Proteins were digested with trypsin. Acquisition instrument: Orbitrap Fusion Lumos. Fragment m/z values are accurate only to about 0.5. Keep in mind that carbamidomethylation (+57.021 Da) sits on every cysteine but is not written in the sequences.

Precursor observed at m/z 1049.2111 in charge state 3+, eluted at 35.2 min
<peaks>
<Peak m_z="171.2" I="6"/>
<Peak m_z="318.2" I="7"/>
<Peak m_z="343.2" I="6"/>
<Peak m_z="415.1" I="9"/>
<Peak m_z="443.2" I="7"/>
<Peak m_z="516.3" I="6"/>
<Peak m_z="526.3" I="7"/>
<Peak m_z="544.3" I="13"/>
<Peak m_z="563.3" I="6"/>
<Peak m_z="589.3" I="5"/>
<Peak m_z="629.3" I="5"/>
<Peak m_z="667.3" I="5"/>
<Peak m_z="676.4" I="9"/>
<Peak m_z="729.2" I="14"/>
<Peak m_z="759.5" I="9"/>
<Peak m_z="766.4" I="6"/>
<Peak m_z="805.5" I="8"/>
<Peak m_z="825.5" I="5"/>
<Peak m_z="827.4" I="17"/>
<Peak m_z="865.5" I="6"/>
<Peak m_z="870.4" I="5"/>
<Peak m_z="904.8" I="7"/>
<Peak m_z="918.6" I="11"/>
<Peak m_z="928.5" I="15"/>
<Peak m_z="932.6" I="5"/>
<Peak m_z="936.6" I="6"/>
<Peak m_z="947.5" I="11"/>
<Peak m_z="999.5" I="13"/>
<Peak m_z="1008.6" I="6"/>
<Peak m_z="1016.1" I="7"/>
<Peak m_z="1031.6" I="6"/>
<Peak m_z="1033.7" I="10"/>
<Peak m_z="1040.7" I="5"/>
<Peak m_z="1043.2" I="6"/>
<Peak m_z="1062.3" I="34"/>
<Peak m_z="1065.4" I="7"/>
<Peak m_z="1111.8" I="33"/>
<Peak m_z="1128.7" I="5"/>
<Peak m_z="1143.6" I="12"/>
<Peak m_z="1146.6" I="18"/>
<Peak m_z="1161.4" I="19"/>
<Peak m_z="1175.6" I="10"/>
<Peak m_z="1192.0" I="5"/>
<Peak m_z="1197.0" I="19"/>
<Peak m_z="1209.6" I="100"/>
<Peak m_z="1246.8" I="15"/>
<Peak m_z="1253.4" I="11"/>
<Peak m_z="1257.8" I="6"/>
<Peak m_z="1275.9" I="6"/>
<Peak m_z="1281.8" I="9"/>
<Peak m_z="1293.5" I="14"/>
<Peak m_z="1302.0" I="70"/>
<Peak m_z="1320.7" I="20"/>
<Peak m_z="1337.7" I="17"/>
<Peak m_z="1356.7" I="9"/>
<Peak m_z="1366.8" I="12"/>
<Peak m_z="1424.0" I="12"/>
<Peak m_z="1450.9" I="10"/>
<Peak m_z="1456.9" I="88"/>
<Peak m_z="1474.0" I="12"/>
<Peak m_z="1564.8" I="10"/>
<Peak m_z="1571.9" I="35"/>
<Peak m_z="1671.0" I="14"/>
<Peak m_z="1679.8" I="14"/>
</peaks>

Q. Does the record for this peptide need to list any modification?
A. No, nothing to report.

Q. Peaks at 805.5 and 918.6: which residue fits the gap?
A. The distance between the peaks is 113.1, which fits the residue mass of leucine or isoleucine (L/I), 113.1.

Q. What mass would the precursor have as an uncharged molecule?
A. 3144.611 Da, from (m/z − 1.00728) × 3.

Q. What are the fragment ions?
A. 343.2 y3 | 563.3 y5 | 676.4 y6 | 805.5 y7 | 918.6 y8 | 1175.6 y10 | 1246.8 y11 | 1456.9 y13 | 729.2 y13++ | 1571.9 y14 | 1671.0 y15 | 904.8 y16++ | 1033.7 y19++ | 1062.3 y20++ | 1111.8 y21++ | 1161.4 y22++ | 1197.0 y23++ | 1253.4 y24++ | 1302.0 y25++ | 1424.0 y27++ | 415.1 b4 | 544.3 b5 | 825.5 b8 | 1450.9 b28++ | 526.3 b5-H2O | 171.2 a2 | 516.3 a5 | 1320.7 b26++ or b14-H2O

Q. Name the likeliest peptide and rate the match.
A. TPTDEPLAVVGNGSHVDPIAEKLELGYPAR 99%

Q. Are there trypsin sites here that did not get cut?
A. 1 skipped, after K22.

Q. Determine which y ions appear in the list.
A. y3, y5, y6, y7, y8, y10, y11, y13, y14, y15, y16, y19, y20, y21, y22, y23, y24, y25 and y27.